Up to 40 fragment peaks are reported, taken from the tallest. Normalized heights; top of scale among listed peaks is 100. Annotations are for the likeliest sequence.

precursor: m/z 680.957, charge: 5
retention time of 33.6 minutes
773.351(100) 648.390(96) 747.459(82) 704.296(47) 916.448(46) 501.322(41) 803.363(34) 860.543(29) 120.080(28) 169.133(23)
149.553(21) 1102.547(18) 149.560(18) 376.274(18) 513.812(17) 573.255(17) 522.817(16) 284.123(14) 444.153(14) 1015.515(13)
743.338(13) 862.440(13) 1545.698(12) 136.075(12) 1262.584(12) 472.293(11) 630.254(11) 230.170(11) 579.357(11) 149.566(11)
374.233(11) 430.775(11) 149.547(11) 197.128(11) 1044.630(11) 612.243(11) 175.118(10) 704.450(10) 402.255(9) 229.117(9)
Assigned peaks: 175.118 (y1) | 573.255 (y4) | 704.296 (y5) | 803.363 (y6) | 916.448 (y7) | 1015.515 (y8) | 1102.547 (y9) | 1262.584 (y10) | 1545.698 (y13) | 773.351 (y13 2+) | 402.255 (b2) | 501.322 (b3) | 648.390 (b4) | 747.459 (b5) | 860.543 (b6) | 1044.630 (b8-H2O) | 169.133 (PV-CO internal) | 197.128 (PV internal) | 229.117 (VE internal) | 284.123 (PGE internal) | 444.153 (PGEC(+57.02) internal) | 630.254 (PGEC(+57.02)SV internal) | 120.080 (F immonium) | 230.170 (tag ion)
Candidate: (+229.16)-TAVFVLTTLQQVEPVPGEC(+57.02)SVLVMC(+57.02)HTR (confident, 99%)
Modified residues: a TMT 6/10/11-plex tag on the N-terminus, carbamidomethylation on C19 and carbamidomethylation on C25
Formula: C146[13C]4H247N38[15N]O44S3
Cleavages seen: 14 of 27
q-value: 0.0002
Measured neutral mass: 3399.749 Da

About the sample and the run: Material from Thermochaetoides thermophila was analysed. Conditions of this sample: strain: CGMCC 3.17990; material: mycelium; medium: CCM medium; time: 3 days growth; temperature: 30, 50 and 55 °C mixed in one TMT set; fraction: 3. Digestion was done with trypsin. The measurements used Q Exactive Plus as the mass spectrometer and HCD for fragmentation.